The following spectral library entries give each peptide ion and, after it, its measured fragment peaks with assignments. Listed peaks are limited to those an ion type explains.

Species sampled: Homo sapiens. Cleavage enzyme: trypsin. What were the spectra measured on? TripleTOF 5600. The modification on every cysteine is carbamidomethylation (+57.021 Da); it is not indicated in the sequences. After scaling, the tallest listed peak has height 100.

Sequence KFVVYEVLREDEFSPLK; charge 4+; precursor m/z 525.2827
mass=84.081;height=29.9 K-NH3 immonium
mass=86.097;height=17.6 L/I immonium
mass=102.054;height=17.6 E immonium
mass=120.080;height=17.6 F immonium
mass=136.074;height=62.7 Y immonium
mass=260.198;height=17.9 y2
mass=293.111;height=22.1 int YE
mass=347.240;height=12.6 a3
mass=357.245;height=61.9 y3
mass=358.212;height=20.5 b3-NH3
mass=375.234;height=32.3 b3
mass=444.288;height=14.6 y4
mass=446.310;height=28.3 a4
mass=456.296;height=11.7 b4-H2O
mass=474.305;height=100.0 b4
mass=514.263;height=14.6 int LRED
mass=608.322;height=21.3 y15³⁺
mass=617.336;height=50.4 y10²⁺
mass=637.373;height=45.1 b5
mass=666.869;height=23.4 y11²⁺
mass=722.373;height=38.1 y12-H2O²⁺
mass=731.378;height=47.8 y12²⁺
mass=766.412;height=36.2 b6
mass=812.916;height=20.5 y13²⁺
mass=1103.534;height=12.6 y9-NH3
Confidence in the match: firm, 99%

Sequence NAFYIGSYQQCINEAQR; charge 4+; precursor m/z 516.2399
mass=120.081;height=17.8 F immonium
mass=136.076;height=47.5 Y immonium
mass=175.117;height=15.2 y1
mass=292.129;height=17.6 int YQ
mass=303.177;height=27.0 y2
mass=305.159;height=10.9 a3
mass=311.138;height=10.1 int FY
mass=333.156;height=62.9 b3
mass=357.193;height=11.1 y3-NH3
mass=374.212;height=47.6 y3
mass=436.185;height=10.0 int GSYQ
mass=496.220;height=40.6 b4
mass=503.249;height=32.1 y4
mass=580.214;height=10.6 int YQQC
mass=600.267;height=19.3 y5-NH3
mass=617.308;height=100.0 y5
mass=713.351;height=11.8 y6-NH3
mass=730.390;height=18.5 y6
mass=890.421;height=37.1 y7
mass=1129.510;height=8.3 y9-NH3
Confidence in the match: firm, 99%

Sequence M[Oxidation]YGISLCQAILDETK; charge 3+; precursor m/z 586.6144
mass=84.043;height=30.8 E-H2O immonium
mass=86.094;height=100.0 L/I immonium
mass=101.072;height=19.1 Q immonium
mass=129.103;height=21.3 y1-H2O
mass=368.124;height=18.9 b3
mass=377.197;height=49.5 y3
mass=492.224;height=42.6 y4
mass=550.232;height=19.1 b5-H2O
mass=605.319;height=53.8 y5
mass=718.398;height=50.3 y6
mass=789.437;height=41.9 y7
mass=797.401;height=23.7 y14-NH3²⁺
mass=1040.449;height=22.8 b9
mass=1077.539;height=19.1 y9
Confidence in the match: firm, 99%